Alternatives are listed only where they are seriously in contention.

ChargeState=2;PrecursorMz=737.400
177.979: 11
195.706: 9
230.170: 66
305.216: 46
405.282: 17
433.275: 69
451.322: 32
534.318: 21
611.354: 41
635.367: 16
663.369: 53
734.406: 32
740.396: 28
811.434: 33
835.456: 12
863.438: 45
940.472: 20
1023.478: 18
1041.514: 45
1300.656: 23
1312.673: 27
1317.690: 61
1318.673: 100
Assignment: (tmtpro)-QTEAEC(cam)K(tmtpro) 99%
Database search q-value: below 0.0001
Ions assigned:
- 305.22: cleaved tag
- 405.28: a1+
- 433.28: b1+
- 451.32: y1+
- 534.32: b2+
- 611.35: y2+
- 635.37: a3+
- 663.37: b3+
- 734.41: b4+
- 740.40: y3+
- 811.43: y4+
- 835.46: a5+
- 863.44: b5+
- 940.47: y5+
- 1023.48: b6+
- 1041.51: y6+

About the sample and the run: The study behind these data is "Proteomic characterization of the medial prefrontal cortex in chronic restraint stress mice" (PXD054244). The sample comes from Mus musculus. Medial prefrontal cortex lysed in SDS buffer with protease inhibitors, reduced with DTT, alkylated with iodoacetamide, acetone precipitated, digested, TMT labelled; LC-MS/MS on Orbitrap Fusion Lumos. The sample: material: medial prefrontal cortex. Peptides were generated by digestion with trypsin. The mass spectrometer used for acquisition was Orbitrap Fusion Lumos.